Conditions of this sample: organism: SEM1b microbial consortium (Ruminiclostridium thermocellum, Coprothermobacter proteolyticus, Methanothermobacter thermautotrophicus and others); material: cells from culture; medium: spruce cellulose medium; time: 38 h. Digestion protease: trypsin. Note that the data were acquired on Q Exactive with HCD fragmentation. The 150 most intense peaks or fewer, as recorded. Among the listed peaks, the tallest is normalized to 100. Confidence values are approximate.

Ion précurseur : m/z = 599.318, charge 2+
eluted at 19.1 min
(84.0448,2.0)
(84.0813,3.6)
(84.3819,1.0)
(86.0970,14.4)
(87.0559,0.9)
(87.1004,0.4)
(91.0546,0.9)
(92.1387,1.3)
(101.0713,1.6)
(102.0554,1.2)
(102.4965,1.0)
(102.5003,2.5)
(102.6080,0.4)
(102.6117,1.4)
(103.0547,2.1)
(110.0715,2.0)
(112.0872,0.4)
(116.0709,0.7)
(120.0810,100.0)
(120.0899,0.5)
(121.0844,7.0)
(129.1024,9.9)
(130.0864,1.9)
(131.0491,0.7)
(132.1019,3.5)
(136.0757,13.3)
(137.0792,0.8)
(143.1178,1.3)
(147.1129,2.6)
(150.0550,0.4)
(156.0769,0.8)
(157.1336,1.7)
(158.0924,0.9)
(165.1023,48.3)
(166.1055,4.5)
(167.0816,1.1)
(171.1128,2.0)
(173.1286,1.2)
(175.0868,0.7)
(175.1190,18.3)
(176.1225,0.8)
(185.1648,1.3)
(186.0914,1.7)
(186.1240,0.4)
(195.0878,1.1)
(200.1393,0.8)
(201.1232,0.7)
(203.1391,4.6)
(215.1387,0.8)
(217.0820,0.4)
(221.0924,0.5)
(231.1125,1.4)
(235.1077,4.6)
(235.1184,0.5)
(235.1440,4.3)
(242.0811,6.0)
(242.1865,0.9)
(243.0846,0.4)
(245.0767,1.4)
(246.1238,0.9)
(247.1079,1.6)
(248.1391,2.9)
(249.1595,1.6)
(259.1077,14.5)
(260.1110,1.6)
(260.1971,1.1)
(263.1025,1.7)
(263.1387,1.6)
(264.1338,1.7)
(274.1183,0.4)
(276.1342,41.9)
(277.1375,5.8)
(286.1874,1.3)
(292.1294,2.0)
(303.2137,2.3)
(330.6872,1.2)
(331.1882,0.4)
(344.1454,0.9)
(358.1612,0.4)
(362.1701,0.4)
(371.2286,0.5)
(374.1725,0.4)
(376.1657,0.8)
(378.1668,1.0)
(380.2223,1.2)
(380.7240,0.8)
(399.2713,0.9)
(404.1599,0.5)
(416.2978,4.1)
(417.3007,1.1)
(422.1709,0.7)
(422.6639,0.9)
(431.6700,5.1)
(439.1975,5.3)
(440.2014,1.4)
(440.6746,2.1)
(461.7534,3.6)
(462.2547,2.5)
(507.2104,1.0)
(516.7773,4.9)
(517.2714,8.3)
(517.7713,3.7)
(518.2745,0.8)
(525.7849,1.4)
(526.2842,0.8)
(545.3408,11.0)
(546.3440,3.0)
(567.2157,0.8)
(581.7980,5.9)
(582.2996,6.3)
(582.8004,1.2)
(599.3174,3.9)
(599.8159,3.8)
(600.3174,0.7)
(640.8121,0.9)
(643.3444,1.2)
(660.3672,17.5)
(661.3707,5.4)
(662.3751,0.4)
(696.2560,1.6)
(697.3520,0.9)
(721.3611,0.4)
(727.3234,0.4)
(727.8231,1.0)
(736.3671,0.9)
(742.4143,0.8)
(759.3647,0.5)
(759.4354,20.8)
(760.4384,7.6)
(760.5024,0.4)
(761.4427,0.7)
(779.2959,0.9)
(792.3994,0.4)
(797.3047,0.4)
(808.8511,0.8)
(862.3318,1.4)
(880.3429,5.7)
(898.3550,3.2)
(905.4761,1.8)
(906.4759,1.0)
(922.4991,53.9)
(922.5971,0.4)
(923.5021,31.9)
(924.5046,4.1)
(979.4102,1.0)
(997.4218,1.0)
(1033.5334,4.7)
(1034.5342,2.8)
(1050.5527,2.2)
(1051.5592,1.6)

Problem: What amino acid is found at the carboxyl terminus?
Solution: The residue is arginine (R).

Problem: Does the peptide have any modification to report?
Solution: No, none to report.

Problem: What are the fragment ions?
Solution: imm E-H2O at 84.04, imm K-NH3 at 84.08, imm L/I at 86.10, imm L/I M+1 at 87.10, imm Q at 101.07, imm E at 102.06, imm R-NH3 at 112.09, imm F at 120.08, imm F M+1 at 121.08, imm Y at 136.08, imm Y M+1 at 137.08, y_1-NH3 at 158.09, y_1 at 175.12, y_1 M+1 at 176.12, internal DE-CO at 217.08, internal YV-CO at 235.14, internal LK at 242.19, internal DE at 245.08, a_2 at 248.14, b_2-NH3 at 259.11, b_2-NH3 M+1 at 260.11, internal YV at 263.14, internal QY-CO at 264.13, b_2 at 276.13, b_2 M+1 at 277.14, y_2-NH3 at 286.19, internal QY at 292.13, y_2 at 303.21, y_5(2+) at 330.69, y_5(2+) M+1 at 331.19, internal VDE at 344.15, internal DEL at 358.16, internal ELK at 371.23, internal YVD at 378.17, y_6(2+) at 380.22, y_6(2+) M+1 at 380.72, y_3-NH3 at 399.27, y_3 at 416.30, y_3 M+1 at 417.30, b_3-NH3 at 422.17, b_3 at 439.20, b_3 M+1 at 440.20, y_7(2+) at 461.75, y_7(2+) M+1 at 462.25, internal YVDE at 507.21, y_8-H2O(2+) at 516.78, y_8-NH3(2+) at 517.27, y_8-NH3(2+) M+1 at 517.77, y_8-NH3(2+) M+2 at 518.27, y_8(2+) at 525.78, y_8(2+) M+1 at 526.28, y_4 at 545.34, y_4 M+1 at 546.34, prec(2+) at 599.32, prec(2+) M+1 at 599.82, prec(2+) M+2 at 600.32, y_5-NH3 at 643.34, y_5 at 660.37, y_5 M+1 at 661.37, y_5 M+2 at 662.38, y_6-NH3 at 742.41, y_6 at 759.44, y_6 M+1 at 760.44, y_6 M+2 at 761.44, y_7-NH3 at 905.48, y_7-NH3 M+1 at 906.48, y_7 at 922.50, y_7 M+1 at 923.50, y_7 M+2 at 924.50, y_8-NH3 at 1033.53, y_8-NH3 M+1 at 1034.53, y_8 at 1050.55, y_8 M+1 at 1051.56

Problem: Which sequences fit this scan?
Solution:
#1 FQYVDELKR 99%

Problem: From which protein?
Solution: UDP-N-acetylglucosamine 1-carboxyvinyltransferase (murA3, L7VTM8, Thermoclostridium stercorarium), residues 333 to 341; it is shared, with other genes numbering 1.

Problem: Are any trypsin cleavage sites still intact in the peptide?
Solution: 1 found, after K8.

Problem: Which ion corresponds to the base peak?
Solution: Ion: imm F. m/z: 120.0810. Corresponds to the immonium ion of phenylalanine.